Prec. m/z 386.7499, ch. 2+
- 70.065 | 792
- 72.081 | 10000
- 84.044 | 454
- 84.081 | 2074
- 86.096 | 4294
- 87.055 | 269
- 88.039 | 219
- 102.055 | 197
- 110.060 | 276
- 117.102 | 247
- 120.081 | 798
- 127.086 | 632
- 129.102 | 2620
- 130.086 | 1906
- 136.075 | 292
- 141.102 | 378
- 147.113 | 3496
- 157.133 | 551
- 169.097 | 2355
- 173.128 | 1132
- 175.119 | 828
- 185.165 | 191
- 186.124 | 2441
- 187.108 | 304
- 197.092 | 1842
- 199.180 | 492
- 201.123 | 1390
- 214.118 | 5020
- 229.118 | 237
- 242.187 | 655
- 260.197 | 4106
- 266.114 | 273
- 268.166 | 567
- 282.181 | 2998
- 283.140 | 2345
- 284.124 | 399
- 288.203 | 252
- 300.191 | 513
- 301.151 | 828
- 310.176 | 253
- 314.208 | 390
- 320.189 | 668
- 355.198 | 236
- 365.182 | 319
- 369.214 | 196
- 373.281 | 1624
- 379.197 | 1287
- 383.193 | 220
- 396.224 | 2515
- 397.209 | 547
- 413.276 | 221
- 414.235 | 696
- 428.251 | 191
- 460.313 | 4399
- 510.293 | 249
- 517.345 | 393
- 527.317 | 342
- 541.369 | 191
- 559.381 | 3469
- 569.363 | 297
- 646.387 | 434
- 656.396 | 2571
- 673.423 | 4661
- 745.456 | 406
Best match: VNVSLLK (prob. 0.99)
Chemical formula: C35H65N9O10; Calculated mass: 771.4854 Da; Precursor mass error: -0.2 ppm; Backbone bonds with an ion: 6 of 6; From protein: Uncharacterized protein (KIW84_015818, A0A9D5H117); Protein's organism: Pisum sativum; Precursor neutral mass: 771.485 Da
Interpreted peaks:
mz,ion
72.081,V immonium
84.081,K-NH3 immonium
86.096,L/I immonium
87.055,N immonium
129.102,y1-H2O
130.086,y1-NH3
147.113,y1
169.097,int(VS-H2O)
173.128,int(SL-CO)
186.124,a2
187.108,int(VS)
197.092,b2-NH3
201.123,int(SL)
214.118,b2
242.187,y2-H2O
260.197,y2
282.181,int(VSL-H2O)
283.140,int(NVS-H2O)
300.191,int(VSL)
301.151,int(NVS)
314.208,int(SLL)
373.281,y3
383.193,b4-NH3
413.276,int(VSLL)
414.235,int(NVSL)
460.313,y4
541.369,y5-H2O
559.381,y5
656.396,y6-NH3
673.423,y6

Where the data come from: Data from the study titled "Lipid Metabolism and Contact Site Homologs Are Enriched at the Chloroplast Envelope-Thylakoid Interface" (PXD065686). Biological source: Lathyrus oleraceus. Experimental condition: material: chloroplast membrane fraction; extract: sucrose gradient membrane fraction, in-gel tryptic digest. Peptides were generated by digestion with trypsin. Mass spectrometer: Orbitrap Eclipse.